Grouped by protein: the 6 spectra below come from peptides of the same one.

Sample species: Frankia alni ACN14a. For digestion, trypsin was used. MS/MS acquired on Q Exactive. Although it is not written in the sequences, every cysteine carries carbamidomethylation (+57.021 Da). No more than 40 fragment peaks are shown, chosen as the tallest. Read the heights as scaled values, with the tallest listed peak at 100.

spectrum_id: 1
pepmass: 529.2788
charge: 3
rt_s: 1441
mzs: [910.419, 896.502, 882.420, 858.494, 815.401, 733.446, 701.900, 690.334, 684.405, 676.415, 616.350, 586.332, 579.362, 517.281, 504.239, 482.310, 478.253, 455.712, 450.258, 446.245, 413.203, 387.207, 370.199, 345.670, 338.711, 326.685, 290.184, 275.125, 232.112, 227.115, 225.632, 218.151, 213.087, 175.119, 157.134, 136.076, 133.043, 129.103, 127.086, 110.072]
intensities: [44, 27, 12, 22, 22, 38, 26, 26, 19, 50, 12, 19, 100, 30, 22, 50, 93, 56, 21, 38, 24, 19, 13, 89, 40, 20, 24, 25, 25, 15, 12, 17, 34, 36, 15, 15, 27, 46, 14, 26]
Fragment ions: y1 +R at 175.119, y4 +PPL at 482.310, y5 +P at 579.362, y5++ at 290.184, y6 +P at 676.415, y6++ at 338.711, y8 +YG at 896.502, b4 at 478.253, b6 +PD at 690.334, b6++ at 345.670, b8 +YG at 910.419, b8++ at 455.712, b9++ +P at 504.239, b2-NH3 at 227.115, a4 at 450.258, a8 at 882.420, int PD at 213.087, H immonium at 110.072, Y immonium at 136.076
Proposed sequence: SRPHPDYGPPPPLR [0.99]

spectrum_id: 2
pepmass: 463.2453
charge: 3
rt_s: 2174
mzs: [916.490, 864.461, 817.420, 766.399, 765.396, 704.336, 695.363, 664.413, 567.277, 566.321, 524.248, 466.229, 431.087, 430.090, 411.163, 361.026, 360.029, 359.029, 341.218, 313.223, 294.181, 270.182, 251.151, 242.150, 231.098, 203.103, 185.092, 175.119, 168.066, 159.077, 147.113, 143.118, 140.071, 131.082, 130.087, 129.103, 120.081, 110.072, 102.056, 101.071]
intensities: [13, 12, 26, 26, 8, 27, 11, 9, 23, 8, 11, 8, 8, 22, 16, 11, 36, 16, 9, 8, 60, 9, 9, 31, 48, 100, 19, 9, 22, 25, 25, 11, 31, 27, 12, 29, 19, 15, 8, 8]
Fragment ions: y1 +K at 147.113, y2 +F at 294.181, y4 +GD at 466.229, y5 +T at 567.277, y6 +H at 704.336, y7 +L at 817.420, y8 +V at 916.490, b2 +TE at 231.098, y1-H2O at 129.103, y1-NH3 at 130.087, a2 at 203.103, int TG-CO at 131.082, int TG at 159.077, int AGL at 242.150, int LH at 251.151, int GLV at 270.182, int AGLV at 341.218, int HTGD at 411.163, E immonium at 102.056, H immonium at 110.072, F immonium at 120.081
Proposed sequence: TEAGLVLHTGDFK [0.99]

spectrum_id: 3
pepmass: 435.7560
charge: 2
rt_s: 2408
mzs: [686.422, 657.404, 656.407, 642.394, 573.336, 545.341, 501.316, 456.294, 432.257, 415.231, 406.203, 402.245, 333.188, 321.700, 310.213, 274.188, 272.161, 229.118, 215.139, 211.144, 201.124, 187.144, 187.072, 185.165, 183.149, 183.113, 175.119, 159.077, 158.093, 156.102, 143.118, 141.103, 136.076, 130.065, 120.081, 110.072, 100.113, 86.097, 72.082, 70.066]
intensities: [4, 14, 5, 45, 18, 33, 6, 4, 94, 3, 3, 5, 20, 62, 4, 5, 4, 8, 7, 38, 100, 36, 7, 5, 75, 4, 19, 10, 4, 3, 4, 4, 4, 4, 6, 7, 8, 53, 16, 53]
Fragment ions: y1 +R at 175.119, y3 +GT at 333.188, y4 +V at 432.257, y5 +I at 545.341, y6 +P at 642.394, y6++ at 321.700, b2 +DI at 229.118, y1-NH3 at 158.093, y4-NH3 at 415.231, a2 at 201.124, int GT at 159.077, int IP-CO at 183.149, int IP at 211.144, int PIV at 310.213, P immonium at 70.066, V immonium at 72.082, L/I immonium at 86.097
Proposed sequence: DIPIVGTR [0.99]
Looks chimeric with: TLGVVGLGR, 2+, precursor 436.27. Ions: b2 at 215.139, b3 at 272.161, y4 at 402.245, y5 at 501.316, y7 at 657.404

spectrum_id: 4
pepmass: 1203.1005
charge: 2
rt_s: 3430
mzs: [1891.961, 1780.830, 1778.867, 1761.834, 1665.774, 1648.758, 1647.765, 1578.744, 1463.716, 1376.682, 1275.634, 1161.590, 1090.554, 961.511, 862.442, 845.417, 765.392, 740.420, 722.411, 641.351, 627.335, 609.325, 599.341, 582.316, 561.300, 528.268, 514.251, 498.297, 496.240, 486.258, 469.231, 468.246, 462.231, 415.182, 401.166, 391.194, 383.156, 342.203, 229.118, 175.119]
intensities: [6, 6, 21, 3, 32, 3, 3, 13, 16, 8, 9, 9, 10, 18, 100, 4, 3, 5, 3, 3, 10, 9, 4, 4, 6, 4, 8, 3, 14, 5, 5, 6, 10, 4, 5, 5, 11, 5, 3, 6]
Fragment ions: y1 +R at 175.119, y3 +SE at 391.194, y4 +A at 462.231, y5 +V at 561.300, y7 +GF at 765.392, y8 +P at 862.442, y9 +V at 961.511, y10 +E at 1090.554, y11 +A at 1161.590, y12 +N at 1275.634, y13 +T at 1376.682, y14 +S at 1463.716, y15 +D at 1578.744, y16 +S at 1665.774, y17 +L at 1778.867, b4 at 401.166, b5 +L at 514.251, b6 +L at 627.335, b7 +L at 740.420, y8-NH3 at 845.417, y16-H2O at 1647.765, y16-NH3 at 1648.758, y17-NH3 at 1761.834, b4-H2O at 383.156, b5-H2O at 496.240, b6-H2O at 609.325, b7-H2O at 722.411, a5 at 486.258, a6 at 599.341, int DL at 229.118, int DLL at 342.203
Proposed sequence: EGVDLLLSDSTNAEVPGFVASER [0.99]

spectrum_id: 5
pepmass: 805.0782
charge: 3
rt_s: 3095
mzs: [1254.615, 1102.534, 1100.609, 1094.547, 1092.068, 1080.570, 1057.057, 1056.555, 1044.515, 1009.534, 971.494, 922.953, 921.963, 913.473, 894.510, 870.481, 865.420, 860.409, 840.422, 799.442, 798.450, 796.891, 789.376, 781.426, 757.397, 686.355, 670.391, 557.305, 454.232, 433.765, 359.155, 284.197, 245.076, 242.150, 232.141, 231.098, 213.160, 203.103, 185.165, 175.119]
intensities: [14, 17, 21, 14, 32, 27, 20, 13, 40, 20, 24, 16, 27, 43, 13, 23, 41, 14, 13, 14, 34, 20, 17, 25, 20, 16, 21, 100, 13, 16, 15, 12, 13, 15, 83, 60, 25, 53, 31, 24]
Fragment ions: y1 +R at 175.119, y2 +G at 232.141, y5 +PLD at 557.305, y6 +L at 670.391, y7 +Q at 798.450, y8 +D at 913.473, y9 +M at 1044.515, y14++ at 796.891, y15++ +H at 865.420, y16++ +L at 921.963, y17++ +V at 971.494, y19++ +GL at 1056.555, y20++ +A at 1092.068, b2 +TE at 231.098, b4 +AG at 359.155, b11 at 1094.547, y7-NH3 at 781.426, b5-H2O at 454.232, a2 at 203.103, int LV-CO at 185.165, int LV at 213.160, int QL at 242.150, y19++ iso1 at 1057.057
Proposed sequence: TEAGLVLHTGDFKMDQLPLDGR [0.99]

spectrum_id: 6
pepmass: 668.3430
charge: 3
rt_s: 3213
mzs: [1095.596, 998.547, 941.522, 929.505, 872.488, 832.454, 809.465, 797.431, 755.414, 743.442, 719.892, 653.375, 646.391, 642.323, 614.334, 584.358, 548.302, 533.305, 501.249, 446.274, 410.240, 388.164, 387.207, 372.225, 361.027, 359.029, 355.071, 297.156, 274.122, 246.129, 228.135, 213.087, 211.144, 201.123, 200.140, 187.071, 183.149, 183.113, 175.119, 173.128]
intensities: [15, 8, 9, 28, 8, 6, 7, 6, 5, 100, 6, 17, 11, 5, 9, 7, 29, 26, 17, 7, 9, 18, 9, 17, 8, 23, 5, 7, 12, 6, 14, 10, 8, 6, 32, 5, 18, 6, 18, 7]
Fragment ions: y1 +R at 175.119, y4 +ALS at 446.274, y5 +S at 533.305, y6 +L at 646.391, y7 +P at 743.442, y7++ at 372.225, y8 +E at 872.488, y9 +G at 929.505, b2 +NI at 228.135, b3 +C at 388.164, b4 +L at 501.249, b5 +I at 614.334, a2 at 200.140, int IS-CO at 173.128, int IS-H2O at 183.113, int PL-CO at 183.149, int GE at 187.071, int IS at 201.123, int PL at 211.144, int IC-CO at 246.129, int IC at 274.122, int ICL at 387.207
Proposed sequence: NICLISTGSQGEPLSALSR [0.99]

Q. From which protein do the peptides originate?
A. Ribonuclease J (rnj, Q0RDU7).

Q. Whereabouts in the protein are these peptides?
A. SRPHPDYGPPPPLR (2-15), DIPIVGTR (102-109), TEAGLVLHTGDFK (163-175), TEAGLVLHTGDFKMDQLPLDGR (163-184), EGVDLLLSDSTNAEVPGFVASER (197-219), NICLISTGSQGEPLSALSR (302-320).

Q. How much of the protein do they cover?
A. The covered part amounts to 86 of 561 residues (15%).